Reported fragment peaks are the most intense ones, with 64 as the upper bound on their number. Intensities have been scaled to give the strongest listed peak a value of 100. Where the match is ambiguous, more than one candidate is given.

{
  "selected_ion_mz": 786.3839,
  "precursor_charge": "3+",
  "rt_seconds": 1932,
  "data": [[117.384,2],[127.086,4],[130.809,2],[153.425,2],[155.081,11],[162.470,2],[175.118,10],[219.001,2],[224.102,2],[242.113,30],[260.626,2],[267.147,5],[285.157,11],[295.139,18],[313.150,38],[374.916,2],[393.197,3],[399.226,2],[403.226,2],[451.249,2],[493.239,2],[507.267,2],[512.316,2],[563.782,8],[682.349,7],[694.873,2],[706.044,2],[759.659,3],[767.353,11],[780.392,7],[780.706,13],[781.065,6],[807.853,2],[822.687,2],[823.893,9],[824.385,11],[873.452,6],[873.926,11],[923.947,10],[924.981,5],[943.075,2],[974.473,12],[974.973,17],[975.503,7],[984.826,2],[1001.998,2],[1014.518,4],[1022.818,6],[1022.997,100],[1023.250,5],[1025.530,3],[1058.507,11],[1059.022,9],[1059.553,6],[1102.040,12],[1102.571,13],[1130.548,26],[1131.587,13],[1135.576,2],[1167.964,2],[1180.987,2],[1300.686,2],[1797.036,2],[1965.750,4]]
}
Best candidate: PGSAPTTVIYEDN(+0.98)QRPSGVPDR (low); PGSAPTTVIYEDNQ(+0.98)RPSGVPDR (low)
Too few site-determining ions to place the modification firmly.
Ion assignments (top candidate):
ion	m/z
a2	127.086
b2	155.081
y1	175.118
b3-H2O	224.102
b3	242.113
a4	285.157
b4-H2O	295.139
b4	313.150
int PTTV	399.226
b6-H2O	493.239
y10²⁺	563.782
y13²⁺	767.353
precursor-NH3³⁺	780.706
y14²⁺	823.893
y16²⁺	923.947
y17²⁺	974.473
y17²⁺+i	974.973
y18²⁺	1022.997
y19²⁺	1058.507
y20²⁺	1102.040
y21²⁺	1130.548

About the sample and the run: The origin of the sample is Homo sapiens. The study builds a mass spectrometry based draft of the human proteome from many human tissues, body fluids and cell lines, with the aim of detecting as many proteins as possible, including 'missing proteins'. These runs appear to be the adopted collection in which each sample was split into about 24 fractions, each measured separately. Digestion: trypsin. Fragmentation was carried out by HCD.